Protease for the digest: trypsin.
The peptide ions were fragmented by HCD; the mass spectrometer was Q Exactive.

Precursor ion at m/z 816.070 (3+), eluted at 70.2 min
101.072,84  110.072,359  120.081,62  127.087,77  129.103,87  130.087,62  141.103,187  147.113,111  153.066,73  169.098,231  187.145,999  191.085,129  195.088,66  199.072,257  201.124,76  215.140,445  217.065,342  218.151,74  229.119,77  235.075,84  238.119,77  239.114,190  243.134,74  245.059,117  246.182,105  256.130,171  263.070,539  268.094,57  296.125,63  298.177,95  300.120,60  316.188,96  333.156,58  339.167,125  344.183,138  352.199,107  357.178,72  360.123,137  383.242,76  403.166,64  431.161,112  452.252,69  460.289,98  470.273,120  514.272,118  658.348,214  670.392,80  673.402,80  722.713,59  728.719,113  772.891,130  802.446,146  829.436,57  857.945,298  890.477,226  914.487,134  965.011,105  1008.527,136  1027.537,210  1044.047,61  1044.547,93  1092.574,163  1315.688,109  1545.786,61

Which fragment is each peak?
263.070,b2
110.072,Imm-H
857.945,y16^2
199.072,b2-CH4SO
890.477,y8
1027.537,y9
256.130,int PAS
1092.574,y21^2
360.123,b3
1008.527,y19^2
914.487,y17^2
772.891,y14^2
470.273,y4
514.272,y9^2
245.059,b2-H2O
728.719,y21^3
431.161,b4
147.113,y1
965.011,y18^2
246.182,y2
1044.547,y20^2 M+1
129.103,y1-H2O
235.075,a2
670.392,y6
238.119,int PAS-H2O
383.242,y3
357.178,int PAST
403.166,a4
296.125,b3-CH4SO
130.087,y1-NH3
1044.047,y20^2
829.436,y15^2

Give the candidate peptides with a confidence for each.
- M[+15.9949]DPASTLGLSTESIHGYSISHVK	0.99